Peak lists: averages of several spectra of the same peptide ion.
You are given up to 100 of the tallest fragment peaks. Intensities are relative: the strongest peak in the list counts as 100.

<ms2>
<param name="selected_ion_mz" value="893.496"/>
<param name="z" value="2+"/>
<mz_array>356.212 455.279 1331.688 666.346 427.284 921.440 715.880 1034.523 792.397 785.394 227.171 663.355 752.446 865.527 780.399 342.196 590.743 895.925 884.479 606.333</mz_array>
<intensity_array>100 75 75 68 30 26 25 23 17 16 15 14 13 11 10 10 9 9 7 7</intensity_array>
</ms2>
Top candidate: ILEVPSLLEEGSSSVVK
Match probability: 0.99
PTMs: none; Molecular formula: C79H136N18O28; Bond coverage: 8 of 16; Order taken from the database: P5-L7, S12-K17
Fragment matches:
ion	m/z
y6	606.333
y7	663.355
y8	792.397
y9	921.440
y10	1034.523
y13	1331.688
y13(2+)	666.346
y14(2+)	715.880
y15(2+)	780.399
b2	227.171
b3	356.212
b4	455.279
b7	752.446
b8	865.527
a4	427.284
parent-H2O(2+)	884.479
int(LEV)	342.196

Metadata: The sample derives from Zea mays. Fragmented using CID.